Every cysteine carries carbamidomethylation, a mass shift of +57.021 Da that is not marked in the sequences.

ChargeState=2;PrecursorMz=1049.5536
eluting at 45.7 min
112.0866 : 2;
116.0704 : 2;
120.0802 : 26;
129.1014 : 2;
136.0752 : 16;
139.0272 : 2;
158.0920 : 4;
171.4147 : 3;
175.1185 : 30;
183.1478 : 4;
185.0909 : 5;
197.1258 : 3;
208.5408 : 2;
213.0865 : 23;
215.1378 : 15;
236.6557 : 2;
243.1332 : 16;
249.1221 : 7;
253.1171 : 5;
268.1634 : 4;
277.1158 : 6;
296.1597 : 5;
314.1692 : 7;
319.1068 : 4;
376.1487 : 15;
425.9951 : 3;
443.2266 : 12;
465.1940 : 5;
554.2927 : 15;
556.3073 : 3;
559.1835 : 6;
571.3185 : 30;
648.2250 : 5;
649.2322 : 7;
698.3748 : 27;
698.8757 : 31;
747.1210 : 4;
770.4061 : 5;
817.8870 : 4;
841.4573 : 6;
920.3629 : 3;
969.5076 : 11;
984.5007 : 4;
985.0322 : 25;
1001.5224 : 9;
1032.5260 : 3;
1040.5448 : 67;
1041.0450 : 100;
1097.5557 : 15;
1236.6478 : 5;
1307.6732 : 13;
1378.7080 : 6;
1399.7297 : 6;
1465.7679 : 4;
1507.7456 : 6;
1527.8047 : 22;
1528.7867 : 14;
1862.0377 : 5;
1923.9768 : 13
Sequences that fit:
1. ELAFLEAARQQAAQPLGER - 99%
Chemical formula: C91H148N28O29
Monoisotopic mass: 2097.0967 Da
Error: -1.9 ppm
Cleavages seen: 11 of 18
Protein match: Ethanolamine-phosphate cytidylyltransferase (PCYT2, Q99447)
Residues: 367-385
Observed mass: 2097.093 Da
Fragment ions: precursor-NH3^2 (1041.05) | precursor-H2O^2 (1040.54) | y13^2 M+1 (698.88) | y1 (175.12) | y5 (571.32) | y13^2 (698.37) | immonium F (120.08) | y18^2 (985.03) | b14 (1527.80) | b2 (243.13) | y10 (1097.56) | y5-NH3 (554.29) | a2 (215.14) | b18 (1923.98) | y12-NH3 (1307.67) | b4-H2O (443.23) | y9 (969.51) | b3 (314.17) | y8 (841.46) | b13 (1399.73) | y13-NH3 (1378.71) | y14-NH3 (1507.75) | y7 (770.41) | y11-NH3 (1236.65) | b3-H2O (296.16) | y1-NH3 (158.09) | b9-NH3 (984.50) | internal PLG (268.16) | b5-H2O (556.31) | immonium R-NH3 (112.09)

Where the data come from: The biological source of the sample is Homo sapiens. Proteolytic enzyme: trypsin. Which fragmentation method? HCD.